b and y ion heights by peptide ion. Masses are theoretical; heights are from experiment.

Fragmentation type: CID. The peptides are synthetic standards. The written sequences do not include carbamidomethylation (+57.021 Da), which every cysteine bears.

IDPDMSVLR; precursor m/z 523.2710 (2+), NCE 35
175.119 1 y1
229.118 8 b2
288.203 1 y2
303.176 1 y5++
326.171 1 b3
387.271 1 y3
409.215 100 y7++
441.198 1 b4
466.729 3 y8++
474.303 2 y4
572.238 1 b5
605.344 1 y5
659.271 1 b6
720.371 1 y6
758.339 1 b7
817.424 27 y7
871.423 1 b8
932.451 1 y8

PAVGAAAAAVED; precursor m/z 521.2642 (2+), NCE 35
169.097 2 b2
263.087 34 y2
268.166 8 b3
325.187 1 b4
362.156 34 y3
396.224 12 b5
433.193 52 y4
467.261 17 b6
504.230 53 y5
538.298 41 b7
575.267 13 y6
609.336 71 b8
646.304 11 y7
680.373 58 b9
717.341 2 y8
774.363 16 y9
779.441 100 b10
873.431 1 y10
908.484 24 b11
944.468 1 y11

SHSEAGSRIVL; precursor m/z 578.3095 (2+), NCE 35
225.098 21 b2
231.170 2 y2
285.119 1 b6++
294.197 7 y5++
312.130 4 b3
344.254 1 y3
358.227 1 y7++
406.686 12 b8++
422.748 1 y8++
441.173 5 b4
463.228 32 b9++
466.264 1 y9++
500.355 16 y4
512.210 14 b5
512.762 69 b10++
534.793 5 y10++
569.231 100 b6
587.388 2 y5
644.409 12 y6
656.263 1 b7
715.446 10 y7
812.365 2 b8
844.489 17 y8
925.449 7 b9
931.521 37 y9
1024.517 1 b10

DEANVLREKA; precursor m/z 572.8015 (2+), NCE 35
218.150 9 y2
245.077 56 b2
316.114 21 b3
347.193 5 y3
358.227 2 y6++
415.248 23 y7++
430.157 32 b4
450.767 99 y8++
464.230 2 b8++
503.294 45 y4
515.288 100 y9++
528.278 41 b9++
529.225 54 b5
616.378 94 y5
642.309 7 b6
715.446 41 y6
798.410 34 b7
829.489 43 y7
900.526 27 y8
927.453 51 b8
1029.569 1 y9
1055.548 1 b9

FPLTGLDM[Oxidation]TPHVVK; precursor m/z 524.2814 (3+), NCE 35
147.113 1 y1
173.128 1 y3++
241.658 1 y4++
245.128 20 b2
246.181 9 y2
290.184 8 y5++
340.708 5 y6++
345.250 6 y3
358.213 13 b3
414.226 24 y7++
459.260 18 b4
482.309 27 y4
516.282 15 b5
528.281 2 y9++
556.792 30 y10++
579.361 39 y5
607.316 93 y11++
613.797 13 b11++
629.366 12 b6
663.858 80 y12++
680.409 15 y6
712.384 100 y13++
712.866 100 b13++
744.393 21 b7
827.444 5 y7
891.428 6 b8
942.471 4 y8
992.476 3 b9
1112.577 1 y10
1213.625 1 y11

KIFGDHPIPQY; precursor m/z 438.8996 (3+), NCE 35
182.081 12 y1
195.131 1 b3++
223.642 1 b4++
242.186 1 b2
281.155 1 b5++
310.140 1 y2
349.685 1 b6++
389.255 1 b3
398.211 1 b7++
407.193 2 y3
446.276 1 b4
454.753 24 b8++
463.722 1 y8++
503.279 3 b9++
520.277 1 y4
537.256 1 y9++
561.303 1 b5
567.309 100 b10++
593.798 1 y10++
617.329 1 y5
698.362 1 b6
795.415 1 b7
908.499 1 b8
1005.552 1 b9

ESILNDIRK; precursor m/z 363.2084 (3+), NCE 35
147.113 1 y1
152.111 1 y2++
208.653 1 y3++
217.082 1 b2
266.166 9 y4++
303.214 1 y2
323.188 100 y5++
330.166 1 b3
379.730 50 y6++
416.298 1 y3
436.272 12 y7++
443.250 1 b4
471.256 1 b8++
479.788 1 y8++
531.325 1 y4
645.368 1 y5
672.320 1 b6
758.452 1 y6